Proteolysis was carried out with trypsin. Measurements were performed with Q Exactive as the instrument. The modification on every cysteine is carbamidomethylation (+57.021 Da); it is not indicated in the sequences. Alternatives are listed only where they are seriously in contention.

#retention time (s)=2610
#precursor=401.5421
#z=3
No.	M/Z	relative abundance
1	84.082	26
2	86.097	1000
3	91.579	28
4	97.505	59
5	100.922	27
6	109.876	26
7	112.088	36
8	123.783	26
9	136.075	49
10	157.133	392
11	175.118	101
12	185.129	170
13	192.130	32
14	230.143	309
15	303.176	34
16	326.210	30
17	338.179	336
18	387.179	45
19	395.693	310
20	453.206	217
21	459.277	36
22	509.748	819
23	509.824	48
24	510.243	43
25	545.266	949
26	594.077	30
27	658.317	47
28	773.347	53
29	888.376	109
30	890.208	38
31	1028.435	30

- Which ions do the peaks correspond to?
  86.097 → imm(L/I)
112.088 → imm(R-NH3)
157.133 → a2
175.118 → y1
185.129 → b2
230.143 → y3++
303.176 → y2
338.179 → y5++
387.179 → y6-NH3++
395.693 → y6++
453.206 → y7++
459.277 → y3
509.748 → y8++
545.266 → y9++
773.347 → y6-NH3
888.376 → y7-NH3

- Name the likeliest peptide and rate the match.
  LALDDTDRQR
How sure: 99%

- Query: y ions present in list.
  y1, y2, y3, y5, y6, y7, y8 and y9.

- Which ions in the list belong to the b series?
  b2.

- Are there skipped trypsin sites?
  The missed-cleavage count is 1, with no cut after R8.

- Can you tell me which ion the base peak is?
  Ion imm(L/I) is the peak at m/z 86.097: the immonium ion of leucine or isoleucine.